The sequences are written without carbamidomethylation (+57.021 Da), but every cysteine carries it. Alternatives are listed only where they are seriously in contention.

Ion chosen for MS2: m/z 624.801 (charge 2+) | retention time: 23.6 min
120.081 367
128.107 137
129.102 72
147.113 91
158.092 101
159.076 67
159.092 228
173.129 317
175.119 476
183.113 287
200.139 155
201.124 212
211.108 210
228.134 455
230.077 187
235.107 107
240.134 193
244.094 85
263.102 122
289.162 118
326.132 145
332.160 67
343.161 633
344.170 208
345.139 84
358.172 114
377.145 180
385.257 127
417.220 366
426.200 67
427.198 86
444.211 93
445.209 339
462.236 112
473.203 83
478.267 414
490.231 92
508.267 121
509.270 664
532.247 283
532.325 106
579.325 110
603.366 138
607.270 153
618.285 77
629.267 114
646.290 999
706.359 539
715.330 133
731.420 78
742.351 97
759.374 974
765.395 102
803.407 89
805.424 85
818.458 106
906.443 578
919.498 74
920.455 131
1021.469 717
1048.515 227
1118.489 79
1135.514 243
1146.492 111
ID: LNDFLNDQNR
Posterior probability: 99%
PTMs: none
Elemental formula: C52H81N17O19
Share of listed intensity explained: 59%
From protein: Hydroxymethylglutaryl-CoA synthase, cytoplasmic (HMGCS1, Q01581)
Protein positions: 280-289
Precursor neutral mass: 1247.587 Da
Identified fragments: 175.119 is y1, 289.162 is y2, 417.220 is y3, 532.247 is y4, 646.290 is y5, 759.374 is y6, 906.443 is y7, 1021.469 is y8, 1135.514 is y9, 228.134 is b2, 343.161 is b3, 490.231 is b4, 158.092 is y1-NH3, 629.267 is y5-NH3, 742.351 is y6-NH3, 445.209 is y7-NH3++, 1118.489 is y9-NH3, 211.108 is b2-NH3, 326.132 is b3-NH3, 473.203 is b4-NH3, 200.139 is a2, 462.236 is a4, 230.077 is int(ND), 235.107 is int(DF-CO), 244.094 is int(DQ), 263.102 is int(DF), 377.145 is int(NDF), 120.081 is immonium F

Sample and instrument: The biological material was derived from Homo sapiens. Sample conditions: run type: fraction series; strain: Hep3B; material: cells; health: hepatocellular carcinoma; method: Q Exactive, data-dependent LC-MS/MS; fraction: fraction 3. For these spectra the fragmentation method was HCD.